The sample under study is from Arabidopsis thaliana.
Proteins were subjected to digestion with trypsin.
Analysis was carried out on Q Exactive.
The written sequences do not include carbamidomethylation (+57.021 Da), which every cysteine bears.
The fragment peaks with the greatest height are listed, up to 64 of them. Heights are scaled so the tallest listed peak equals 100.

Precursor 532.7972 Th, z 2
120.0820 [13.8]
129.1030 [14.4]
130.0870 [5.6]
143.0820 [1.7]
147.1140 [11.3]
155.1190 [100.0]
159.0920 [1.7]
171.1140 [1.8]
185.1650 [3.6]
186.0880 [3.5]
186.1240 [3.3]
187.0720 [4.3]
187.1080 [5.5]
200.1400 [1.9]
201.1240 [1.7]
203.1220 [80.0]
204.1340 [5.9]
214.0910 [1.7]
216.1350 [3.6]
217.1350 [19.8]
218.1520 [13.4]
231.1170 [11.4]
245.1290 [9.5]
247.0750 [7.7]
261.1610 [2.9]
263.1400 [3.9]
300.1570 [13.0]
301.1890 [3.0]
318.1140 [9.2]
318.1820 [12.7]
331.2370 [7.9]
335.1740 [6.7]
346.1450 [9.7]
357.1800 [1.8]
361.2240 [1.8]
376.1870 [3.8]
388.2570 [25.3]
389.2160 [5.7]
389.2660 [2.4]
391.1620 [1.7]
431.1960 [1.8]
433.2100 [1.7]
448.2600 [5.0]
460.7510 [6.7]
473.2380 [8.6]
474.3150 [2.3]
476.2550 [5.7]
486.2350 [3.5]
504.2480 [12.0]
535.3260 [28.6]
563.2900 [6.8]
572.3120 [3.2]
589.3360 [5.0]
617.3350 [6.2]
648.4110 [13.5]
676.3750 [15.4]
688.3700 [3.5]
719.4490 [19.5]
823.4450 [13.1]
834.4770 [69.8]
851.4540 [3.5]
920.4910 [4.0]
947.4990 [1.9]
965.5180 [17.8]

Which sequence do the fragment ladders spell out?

The precursor appears at m/z 532.7972 with charge 2+; its neutral mass is 1063.580 Da.

y series, reading in from the C-terminus, initial value water plus a proton (19.018):
y1 147.1140: +128.0962 = K
y2 218.1520: +71.0380 = A
y3 331.2370: +113.0850 = L/I
y4 388.2570: +57.0200 = G
y5 535.3260: +147.0690 = F
y6 648.4110: +113.0850 = L/I
y7 719.4490: +71.0380 = A
y8 834.4770: +115.0280 = D
y9 965.5180: +131.0410 = M
What is left from the last y ion to MH+: 99.07 = V

The b series is read from the N-terminus and starts from a proton (1.007):
b2 231.1170: +230.1097 = perhaps E + T, or M + V (order unknown)
b3 346.1450: +115.0280 = D

Record: peptide VMDALFGLAK, matched; mass 1063.574 Da, calculated. Telling L from I takes more than these masses.

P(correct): 0.99
Peak labels:
203.1220 a2
834.4770 y8
535.3260 y5
388.2570 y4
719.4490 y7
965.5180 y9
129.1030 y1-18
120.0820 immonium F
648.4110 y6
218.1520 y2
300.1570 internal DAL
318.1820 internal LFG
231.1170 b2
147.1140 y1
346.1450 b3
318.1140 internal MDA
331.2370 y3
247.0750 internal MD
130.0870 y1-17
187.0720 internal DA
261.1610 internal LF
947.4990 y9-18
200.1400 y2-18
171.1140 internal GL
431.1960 internal MDAL
201.1240 y2-17